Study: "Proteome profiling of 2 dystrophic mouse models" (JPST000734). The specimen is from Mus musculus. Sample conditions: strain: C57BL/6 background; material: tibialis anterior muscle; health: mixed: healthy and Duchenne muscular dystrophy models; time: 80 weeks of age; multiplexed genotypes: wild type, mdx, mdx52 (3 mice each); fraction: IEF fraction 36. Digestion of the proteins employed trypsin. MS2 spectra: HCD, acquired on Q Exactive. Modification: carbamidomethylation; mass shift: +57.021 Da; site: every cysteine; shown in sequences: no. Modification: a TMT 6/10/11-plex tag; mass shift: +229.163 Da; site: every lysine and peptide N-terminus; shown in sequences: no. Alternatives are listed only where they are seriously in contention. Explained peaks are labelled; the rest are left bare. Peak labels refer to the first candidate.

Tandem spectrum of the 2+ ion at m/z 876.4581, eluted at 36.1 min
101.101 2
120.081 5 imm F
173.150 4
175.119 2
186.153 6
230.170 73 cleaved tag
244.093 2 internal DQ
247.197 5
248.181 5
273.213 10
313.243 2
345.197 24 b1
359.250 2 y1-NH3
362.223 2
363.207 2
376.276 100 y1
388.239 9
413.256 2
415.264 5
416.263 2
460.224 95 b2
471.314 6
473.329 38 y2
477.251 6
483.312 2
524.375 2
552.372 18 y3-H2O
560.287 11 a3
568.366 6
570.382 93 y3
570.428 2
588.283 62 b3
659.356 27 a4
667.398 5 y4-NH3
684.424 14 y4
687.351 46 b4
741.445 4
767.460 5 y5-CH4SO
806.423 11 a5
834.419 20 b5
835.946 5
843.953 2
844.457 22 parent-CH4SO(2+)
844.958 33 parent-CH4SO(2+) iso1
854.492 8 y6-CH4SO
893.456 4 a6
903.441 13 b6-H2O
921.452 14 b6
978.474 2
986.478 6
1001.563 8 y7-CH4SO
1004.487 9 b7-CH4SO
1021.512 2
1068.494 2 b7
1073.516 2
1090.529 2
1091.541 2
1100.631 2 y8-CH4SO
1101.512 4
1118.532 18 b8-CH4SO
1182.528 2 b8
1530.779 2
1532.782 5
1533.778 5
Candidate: DDQVFSM(ox)NPPK
ID confidence: high, 99%
Next best: none
Molecular formula: C71[13C]8H124N16[15N]2O24S
Intensity explained: 86%
Backbone bonds with an ion: 10 of 10
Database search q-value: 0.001
From protein: Myosin-4 (Myh4, Q5SX39)
Position in protein: 74-84
Measured neutral mass: 1750.902 Da
Residues whose order the peaks leave open: none